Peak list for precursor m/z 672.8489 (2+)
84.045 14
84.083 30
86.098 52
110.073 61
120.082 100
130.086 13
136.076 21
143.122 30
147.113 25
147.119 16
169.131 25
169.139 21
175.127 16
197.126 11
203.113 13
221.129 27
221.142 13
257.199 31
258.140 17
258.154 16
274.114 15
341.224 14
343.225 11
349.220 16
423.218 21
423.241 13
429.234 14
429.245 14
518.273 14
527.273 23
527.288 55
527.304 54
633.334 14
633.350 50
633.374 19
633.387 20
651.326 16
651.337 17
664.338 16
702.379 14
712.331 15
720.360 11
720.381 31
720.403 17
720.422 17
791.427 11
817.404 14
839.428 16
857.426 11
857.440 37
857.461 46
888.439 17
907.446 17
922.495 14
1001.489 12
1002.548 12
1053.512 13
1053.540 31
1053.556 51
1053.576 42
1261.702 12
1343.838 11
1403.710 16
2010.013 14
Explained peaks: 147.113 [y1]; 423.218 [y3]; 633.350 [y5]; 720.403 [y6]; 857.461 [y7]; 429.234 [y7++]; 1053.576 [y9]; 527.288 [y9++]; 712.331 [b6]; 922.495 [b8]; 130.086 [y1-NH3]; 258.140 [y2-H2O]; 702.379 [y6-H2O]; 839.428 [y7-H2O]; 274.114 [b2-H2O]; 664.338 [p-NH3++]; 518.273 [int PVHSP]; 84.045 [imm(E-H2O)]; 86.098 [imm(L/I)]; 110.073 [imm(H)]; 120.082 [imm(F)]
First choice: (+43.01)-TFPVHSPIFEK
P(correct): 0.90
PTMs: carbamylation on the N-terminus | Elemental formula: C64H93N15O17 | Monoisotopic mass: 1343.6874 Da | Precursor error: -3.1 ppm | Matched intensity: 43% | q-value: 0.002 | Protein match: Large ribosomal subunit protein bL19 (rplS, A0A2U8NKF0) | Residues: 73-83 | Precursor neutral mass: 1343.683 Da

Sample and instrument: The sample is from Streptomyces globisporus. Mycelium sonicated in ammonium bicarbonate, TCA/acetone precipitation, DTT reduction, iodoacetamide alkylation, trypsin/LysC digestion; microflow C18 LC (90 min gradient) on a TripleTOF 5600, positive ESI, data-dependent acquisition. Experimental condition: material: mycelium; setting: rhizosphere isolate of wild medicinal plants; medium: ISP-4 broth; time: 3 days growth; extract: intracellular proteins, tryptic digest. Cleavage enzyme: trypsin. MS instrument: TripleTOF 5600.